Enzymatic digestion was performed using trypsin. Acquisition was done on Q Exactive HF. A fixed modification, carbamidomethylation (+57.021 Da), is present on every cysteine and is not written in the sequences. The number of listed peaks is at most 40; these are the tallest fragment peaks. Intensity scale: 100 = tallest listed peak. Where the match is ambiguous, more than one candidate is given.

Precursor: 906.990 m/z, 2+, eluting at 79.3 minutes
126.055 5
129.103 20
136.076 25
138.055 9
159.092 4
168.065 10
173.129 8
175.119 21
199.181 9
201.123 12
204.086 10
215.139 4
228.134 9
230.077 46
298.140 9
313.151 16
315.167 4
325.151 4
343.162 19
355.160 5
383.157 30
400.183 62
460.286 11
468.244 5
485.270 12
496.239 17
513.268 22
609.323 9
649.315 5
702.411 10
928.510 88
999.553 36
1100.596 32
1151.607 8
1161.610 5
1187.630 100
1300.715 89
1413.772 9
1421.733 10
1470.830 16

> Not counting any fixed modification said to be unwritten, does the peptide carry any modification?
No, nothing to report.

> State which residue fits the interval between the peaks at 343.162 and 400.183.
The residue mass of glycine (G) is 57.021, which matches the gap of 57.021.

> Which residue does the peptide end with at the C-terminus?
It is arginine (R).

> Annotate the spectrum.
175.119  y1 +R
460.286  y4 +TLA
702.411  y6 +IE
928.510  y8 +PE
999.553  y9 +A
1100.596  y10 +T
1187.630  y11 +S
1300.715  y12 +I
1470.830  y14 +GI
230.077  b2 +DN
343.162  b3 +L
400.183  b4 +G
513.268  b5 +I
325.151  b3-H2O
383.157  b4-NH3
496.239  b5-NH3
609.323  b6-NH3
315.167  a3
485.270  a5
173.129  int IS-CO
201.123  int IS
215.139  int TL
228.134  int NL
298.140  int APE

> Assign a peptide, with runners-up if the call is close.
1. DNLGIISTAPEIETLAR	98%